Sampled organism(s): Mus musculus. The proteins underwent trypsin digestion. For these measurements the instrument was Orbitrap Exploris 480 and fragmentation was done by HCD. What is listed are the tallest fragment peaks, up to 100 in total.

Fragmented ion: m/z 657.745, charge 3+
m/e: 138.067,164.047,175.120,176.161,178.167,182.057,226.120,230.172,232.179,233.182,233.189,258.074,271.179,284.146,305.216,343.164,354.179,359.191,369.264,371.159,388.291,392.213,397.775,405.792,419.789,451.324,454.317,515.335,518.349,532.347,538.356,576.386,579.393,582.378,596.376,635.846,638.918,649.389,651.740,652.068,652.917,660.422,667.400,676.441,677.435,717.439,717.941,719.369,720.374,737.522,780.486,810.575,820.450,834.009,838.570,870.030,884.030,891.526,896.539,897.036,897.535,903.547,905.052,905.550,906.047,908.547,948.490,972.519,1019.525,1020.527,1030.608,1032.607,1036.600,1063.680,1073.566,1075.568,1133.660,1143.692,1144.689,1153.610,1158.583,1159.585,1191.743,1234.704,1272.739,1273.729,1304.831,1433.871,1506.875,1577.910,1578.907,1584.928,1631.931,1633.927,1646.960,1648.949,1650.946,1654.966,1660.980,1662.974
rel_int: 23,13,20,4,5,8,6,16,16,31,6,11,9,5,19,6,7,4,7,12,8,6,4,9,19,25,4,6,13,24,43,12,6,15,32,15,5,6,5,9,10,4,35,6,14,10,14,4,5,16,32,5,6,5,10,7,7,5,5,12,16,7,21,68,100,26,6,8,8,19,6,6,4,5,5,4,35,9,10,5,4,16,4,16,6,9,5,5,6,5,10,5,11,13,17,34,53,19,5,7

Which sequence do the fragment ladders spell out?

From precursor m/z 657.745 and charge 3+, the neutral mass comes to 1970.213 Da.

y series | from C-terminus | start H2O + H+ (19.018):
y1 451.324: +432.306 = K(+304.21)
y2 538.356: +87.032 = S
y3 667.400: +129.044 = E
y4 780.486: +113.086 = L/I
y5 908.547: +128.061 = Q
y6 1036.600: +128.053 = Q
y7 1133.660: +97.060 = P
y8 1234.704: +101.044 = T
Difference between MH+ and the last y ion: 736.52 = K(+304.21) with the terminal +304.21

The b series goes from the N-terminus, and its starting value is a proton (1.007):
b1 737.522: +736.515 = K(+304.21) with the terminal +304.21
b2 838.570: +101.048 = T
b4 1063.680: +225.110 = perhaps P + Q (order unknown)
b5 1191.743: +128.063 = Q
b6 1304.831: +113.088 = L/I
b7 1433.871: +129.040 = E
From the final b ion to the whole peptide (MH+ minus water): 519.34 = perhaps K(+304.21) + S (order unknown)

The match is the peptide (+304.21)-K(+304.21)TPQQLESK(+304.21). Its calculated mass is 1970.198 Da. These steps cannot tell L from I.

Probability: 99%
Annotated peaks: [(305.216, "intact tag"), (354.179, "internal PQQ"), (369.264, "b1++"), (419.789, "b2++"), (451.324, "y1"), (532.347, "b4++"), (538.356, "y2"), (596.376, "b5++"), (649.389, "y3-H2O"), (651.740, "p-H2O+++"), (652.068, "p-NH3+++"), (652.917, "b6++"), (667.400, "y3"), (717.439, "b7++"), (717.941, "b7++ isotope"), (737.522, "b1"), (780.486, "y4"), (810.575, "a2"), (838.570, "b2"), (891.526, "y5-NH3"), (908.547, "y5"), (1036.600, "y6"), (1063.680, "b4"), (1133.660, "y7"), (1191.743, "b5"), (1234.704, "y8"), (1304.831, "b6"), (1433.871, "b7")]